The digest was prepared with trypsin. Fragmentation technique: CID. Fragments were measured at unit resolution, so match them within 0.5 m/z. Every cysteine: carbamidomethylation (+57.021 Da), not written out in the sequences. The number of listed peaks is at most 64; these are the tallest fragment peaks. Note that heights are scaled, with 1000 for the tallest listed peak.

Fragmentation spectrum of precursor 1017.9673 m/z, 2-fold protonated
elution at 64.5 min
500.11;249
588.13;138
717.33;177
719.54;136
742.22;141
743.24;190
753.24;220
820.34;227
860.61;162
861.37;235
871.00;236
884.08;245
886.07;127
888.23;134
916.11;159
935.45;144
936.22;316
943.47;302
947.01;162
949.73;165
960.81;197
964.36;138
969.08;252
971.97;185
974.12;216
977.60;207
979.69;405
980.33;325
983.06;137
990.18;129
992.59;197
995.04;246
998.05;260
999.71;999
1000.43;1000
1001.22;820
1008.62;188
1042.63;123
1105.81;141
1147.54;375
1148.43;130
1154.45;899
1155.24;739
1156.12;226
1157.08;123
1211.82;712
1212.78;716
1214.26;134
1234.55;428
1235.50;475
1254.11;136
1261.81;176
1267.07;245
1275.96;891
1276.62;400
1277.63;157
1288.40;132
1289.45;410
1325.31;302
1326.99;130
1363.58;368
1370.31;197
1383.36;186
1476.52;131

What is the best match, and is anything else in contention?
- YMTYLESFGPEEHYLR, very strong

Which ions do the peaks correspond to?
1000.43 y8, 1234.55 y10, 1147.54 y9, 1363.58 y11, 943.47 y7, 871.00 y14^2, 820.34 y13^2, 717.33 y5, 888.23 b7, 1148.43 y9 M+1

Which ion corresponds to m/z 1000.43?
The peak at m/z 1000.43 is y8: the last 8 residues (GPEEHYLR), charge 1+.

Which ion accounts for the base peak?
The ion observed at m/z 1000.43 is y8. It represents the last 8 residues (GPEEHYLR), charge 1+.

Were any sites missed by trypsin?
No, none.